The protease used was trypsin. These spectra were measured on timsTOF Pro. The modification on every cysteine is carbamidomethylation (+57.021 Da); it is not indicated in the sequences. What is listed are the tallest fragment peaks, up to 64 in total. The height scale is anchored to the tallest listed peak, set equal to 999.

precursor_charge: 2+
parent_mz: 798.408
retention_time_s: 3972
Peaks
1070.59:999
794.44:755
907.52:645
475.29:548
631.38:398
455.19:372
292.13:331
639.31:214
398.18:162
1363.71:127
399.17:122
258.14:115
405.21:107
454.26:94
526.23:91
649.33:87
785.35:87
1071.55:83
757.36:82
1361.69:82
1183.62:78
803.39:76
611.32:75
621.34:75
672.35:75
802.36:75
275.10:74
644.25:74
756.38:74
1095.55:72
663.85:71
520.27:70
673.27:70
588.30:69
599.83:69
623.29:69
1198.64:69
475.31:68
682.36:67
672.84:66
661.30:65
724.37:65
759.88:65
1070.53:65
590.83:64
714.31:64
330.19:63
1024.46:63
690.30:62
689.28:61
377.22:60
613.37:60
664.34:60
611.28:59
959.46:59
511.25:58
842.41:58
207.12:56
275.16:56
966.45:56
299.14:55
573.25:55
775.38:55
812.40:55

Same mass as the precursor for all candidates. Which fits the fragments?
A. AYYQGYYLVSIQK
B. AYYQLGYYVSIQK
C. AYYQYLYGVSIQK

The answer is C, AYYQYLYGVSIQK. Ion types: b and y; matched: 7 for A, 8 for B and 12 for C.

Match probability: 0.99
Labelled peaks: y2-NH3 (258.14); internal YQ (292.13); b3 (398.18); internal QYL (405.21); y8++ (454.26); internal YYQ (455.19); y4 (475.29); b4 (526.23); y10-H2O++ (590.83); y10++ (599.83); y6-H2O (613.37); y6 (631.38); y11-H2O++ (672.35); y11-NH3++ (672.84); b6-NH3 (785.35); y7 (794.44); b6 (802.36); y8 (907.52); y9 (1070.59); y10 (1198.64); y11 (1361.69)